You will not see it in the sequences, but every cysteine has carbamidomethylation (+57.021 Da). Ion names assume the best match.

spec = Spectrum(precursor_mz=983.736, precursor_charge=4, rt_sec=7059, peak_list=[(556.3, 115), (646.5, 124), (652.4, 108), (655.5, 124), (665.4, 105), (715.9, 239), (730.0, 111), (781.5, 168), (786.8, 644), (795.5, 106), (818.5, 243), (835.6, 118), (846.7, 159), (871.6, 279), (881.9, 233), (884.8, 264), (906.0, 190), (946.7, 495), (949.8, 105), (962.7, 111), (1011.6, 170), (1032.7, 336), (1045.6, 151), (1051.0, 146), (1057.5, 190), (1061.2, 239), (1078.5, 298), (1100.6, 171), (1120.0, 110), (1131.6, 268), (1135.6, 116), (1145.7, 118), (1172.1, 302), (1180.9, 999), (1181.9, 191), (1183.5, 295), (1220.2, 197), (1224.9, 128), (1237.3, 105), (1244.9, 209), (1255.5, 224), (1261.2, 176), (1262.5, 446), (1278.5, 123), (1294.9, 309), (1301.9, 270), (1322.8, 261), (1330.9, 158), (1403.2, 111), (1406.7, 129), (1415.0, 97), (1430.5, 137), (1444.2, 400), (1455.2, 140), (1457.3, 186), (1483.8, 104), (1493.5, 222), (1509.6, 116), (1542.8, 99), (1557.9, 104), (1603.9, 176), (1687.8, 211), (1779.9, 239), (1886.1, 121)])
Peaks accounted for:
m/z 655.5: y6
m/z 818.5: y7 +Y
m/z 946.7: y8 +Q
m/z 1045.6: y9 +V
m/z 1603.9: y14
m/z 1180.9: y21++
m/z 1237.3: y22++ +L
m/z 1301.9: y23++ +E
m/z 652.4: b7
m/z 665.4: b13++
m/z 730.0: b14++ +E
m/z 786.8: b15++ +L
m/z 1100.6: b21++
m/z 1493.5: b28++
m/z 1779.9: b33++
m/z 1183.5: b12-H2O
Putative peptide: GGASEHITTLAYQELPTADLMQEWGDAVQYNPAIIK at M+1
Confidence in the match: 0.85
Mods: none; Molecular formula: C175H268N44O57S; Explained intensity: 33%; Backbone bonds with an ion: 11 of 35; From protein: Complement component C8 beta chain (C8B, P07358); Position in protein: 429-464; Organism: Homo sapiens; Measured neutral mass: 3930.915 Da (M+1 peak); Stretches of unproven order: G1-I7, T8-Q13, P16-M21, E23-A27, N31-A33, I34-K36

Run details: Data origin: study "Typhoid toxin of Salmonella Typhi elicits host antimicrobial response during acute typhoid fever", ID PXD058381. Species of origin: Homo sapiens. Sample conditions: material: blood plasma, immunodepleted of 14 abundant proteins. Enzymatic digestion was performed using trypsin. Mass spectrometer LTQ Orbitrap Elite, fragmentation CID. Low-resolution MS/MS; allow 0.5 m/z on fragment masses.